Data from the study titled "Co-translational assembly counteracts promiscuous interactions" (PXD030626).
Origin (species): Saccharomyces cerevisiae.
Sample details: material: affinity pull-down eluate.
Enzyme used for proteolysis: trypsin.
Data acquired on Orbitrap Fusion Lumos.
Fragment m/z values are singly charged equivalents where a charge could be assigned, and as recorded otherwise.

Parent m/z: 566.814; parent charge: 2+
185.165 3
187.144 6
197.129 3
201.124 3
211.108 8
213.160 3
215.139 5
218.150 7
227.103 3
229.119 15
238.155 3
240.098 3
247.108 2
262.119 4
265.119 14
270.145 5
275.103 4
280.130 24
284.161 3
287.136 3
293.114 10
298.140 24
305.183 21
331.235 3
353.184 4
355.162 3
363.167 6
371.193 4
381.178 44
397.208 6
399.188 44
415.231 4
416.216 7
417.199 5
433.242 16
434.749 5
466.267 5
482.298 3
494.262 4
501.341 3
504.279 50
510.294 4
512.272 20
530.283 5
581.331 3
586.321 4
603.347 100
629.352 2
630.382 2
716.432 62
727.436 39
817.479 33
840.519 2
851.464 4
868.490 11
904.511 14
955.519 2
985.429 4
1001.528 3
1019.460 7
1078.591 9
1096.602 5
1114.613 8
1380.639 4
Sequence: (fo)-ISSTIVAQSAK - 0.75; alternatively IS(fo)STIVAQSAK - 0.15
The fragments leave the site open.
Measured neutral mass: 1131.613 Da
Peak identities for the first candidate:
185.165,int(IV-CO)
187.144,int(TI-CO)
197.129,int(TI-H2O)
201.124,a2+
211.108,b2-H2O+
213.160,int(IV)
215.139,int(TI)
218.150,y2+
229.119,b2+
287.136,int(AQS)
298.140,b3-H2O+
305.183,y3+
399.188,b4-H2O+
415.231,y4-H2O+
416.216,y4-NH3+
417.199,b4+
433.242,y4+
504.279,y5+
512.272,b5-H2O+
530.283,b5+
586.321,y6-NH3+
603.347,y6+
629.352,b6+
716.432,y7+
817.479,y8+
904.511,y9+